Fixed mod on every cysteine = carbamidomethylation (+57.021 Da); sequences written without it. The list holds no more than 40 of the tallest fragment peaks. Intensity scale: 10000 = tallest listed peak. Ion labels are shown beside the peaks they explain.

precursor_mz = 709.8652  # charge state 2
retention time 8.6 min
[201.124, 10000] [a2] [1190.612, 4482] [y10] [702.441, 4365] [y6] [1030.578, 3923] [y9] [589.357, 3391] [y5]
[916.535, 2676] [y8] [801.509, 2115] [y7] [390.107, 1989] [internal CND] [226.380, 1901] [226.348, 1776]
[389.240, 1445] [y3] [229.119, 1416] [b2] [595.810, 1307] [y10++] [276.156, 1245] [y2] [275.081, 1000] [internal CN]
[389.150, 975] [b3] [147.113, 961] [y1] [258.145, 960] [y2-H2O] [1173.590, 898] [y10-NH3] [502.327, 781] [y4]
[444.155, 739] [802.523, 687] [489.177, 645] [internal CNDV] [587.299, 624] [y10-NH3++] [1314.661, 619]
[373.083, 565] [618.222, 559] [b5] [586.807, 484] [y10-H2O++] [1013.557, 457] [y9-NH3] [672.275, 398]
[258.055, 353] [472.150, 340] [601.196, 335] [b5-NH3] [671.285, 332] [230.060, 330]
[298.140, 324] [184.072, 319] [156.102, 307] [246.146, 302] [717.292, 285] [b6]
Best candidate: DICNDVLSLLEK
P(correct): 0.99
Mods: only the fixed ones
Monoisotopic mass: 1417.7123 Da
Bond coverage: 10 of 11
Protein: 14-3-3 protein zeta/delta (YWHAZ, P63104)
Location: 92-103
Order not fixed by the main ion series: D1-I2

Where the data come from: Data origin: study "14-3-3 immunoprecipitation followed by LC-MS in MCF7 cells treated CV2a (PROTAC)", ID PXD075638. The sample was sourced from Homo sapiens. Experimental condition: strain: MCF7; material: cells; extract: pan-14-3-3 immunoprecipitation. The proteins had been digested by trypsin. Which instrument and fragmentation? Orbitrap Exploris 480 and HCD.